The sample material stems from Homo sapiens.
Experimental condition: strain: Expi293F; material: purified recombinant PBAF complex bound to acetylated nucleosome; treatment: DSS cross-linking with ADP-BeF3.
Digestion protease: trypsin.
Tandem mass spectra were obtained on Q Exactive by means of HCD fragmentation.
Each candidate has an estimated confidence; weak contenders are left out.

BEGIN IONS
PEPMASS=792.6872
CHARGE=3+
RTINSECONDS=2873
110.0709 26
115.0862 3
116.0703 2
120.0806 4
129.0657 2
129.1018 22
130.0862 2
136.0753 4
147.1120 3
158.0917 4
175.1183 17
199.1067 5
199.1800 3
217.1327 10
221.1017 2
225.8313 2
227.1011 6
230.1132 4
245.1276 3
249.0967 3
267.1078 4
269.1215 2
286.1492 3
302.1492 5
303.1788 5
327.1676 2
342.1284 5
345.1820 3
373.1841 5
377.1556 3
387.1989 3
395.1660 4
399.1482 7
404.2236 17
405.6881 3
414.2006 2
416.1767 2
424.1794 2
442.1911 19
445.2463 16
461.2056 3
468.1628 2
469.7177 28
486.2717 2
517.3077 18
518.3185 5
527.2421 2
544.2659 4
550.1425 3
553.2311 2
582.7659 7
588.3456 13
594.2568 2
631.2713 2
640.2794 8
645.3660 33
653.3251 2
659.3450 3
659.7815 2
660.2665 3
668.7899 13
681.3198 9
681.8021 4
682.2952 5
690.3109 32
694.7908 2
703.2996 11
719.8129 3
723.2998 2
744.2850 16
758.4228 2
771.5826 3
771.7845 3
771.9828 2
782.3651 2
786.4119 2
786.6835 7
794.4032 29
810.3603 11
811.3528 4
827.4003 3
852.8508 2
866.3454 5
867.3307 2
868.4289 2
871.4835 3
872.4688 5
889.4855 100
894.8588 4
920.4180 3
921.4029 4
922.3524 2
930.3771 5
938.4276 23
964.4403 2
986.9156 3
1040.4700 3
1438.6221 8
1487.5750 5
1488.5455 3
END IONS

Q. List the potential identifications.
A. KSEAQHEQPEDGC(triox)PFGALTQR (confidence 0.90)

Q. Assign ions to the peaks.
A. 110.07 is H immonium, 120.08 is F immonium, 129.07 is GA internal, 158.09 is y1-NH3, 175.12 is y1, 199.11 is b2-NH3, 217.13 is PF-CO internal, 227.10 is PE internal, 230.11 is TQ internal, 245.13 is PF internal, 249.10 is HE-H2O internal, 267.11 is HE internal, 286.15 is y2-NH3, 302.15 is PFG internal, 303.18 is y2, 327.17 is b3-H2O, 342.13 is PED internal, 373.18 is PFGA internal, 377.16 is QHE-H2O internal, 387.20 is y3-NH3, 395.17 is QHE internal, 399.15 is PEDG internal, 404.22 is y3, 405.69 is b7^2, 416.18 is SEAQ internal, 445.25 is y8^2, 461.21 is b8-NH3^2, 469.72 is b8^2, 486.27 is PFGAL internal, 517.31 is y4, 527.24 is b5-NH3, 544.27 is b5, 550.14 is PEDGC(triox) internal, 582.77 is b10^2, 588.35 is y5, 631.27 is b11-H2O^2, 640.28 is b11^2, 645.37 is y6, 659.78 is b12-H2O^2, 668.79 is b12^2, 719.81 is y13^2, 744.29 is b13^2, 786.68 is precursor-H2O^3, 866.35 is b15^2, 871.48 is y8-H2O, 889.49 is y8, 894.86 is b16^2, 920.42 is b8-H2O, 921.40 is b8-NH3, 930.38 is b17^2, 938.43 is b8, 986.92 is b18^2, 1040.47 is y9, 1438.62 is y13, 1487.58 is b13

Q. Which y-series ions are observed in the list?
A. y1, y2, y3, y4, y5, y6, y8, y9 and y13.

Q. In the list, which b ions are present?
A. b5, b7, b8, b10, b11, b12, b13, b15, b16, b17 and b18.

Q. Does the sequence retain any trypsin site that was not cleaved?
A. The enzyme failed to cut after K1, giving a count of 1.

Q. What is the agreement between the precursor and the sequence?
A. By calculation the m/z is 792.6889, which means an error of -2.1 ppm.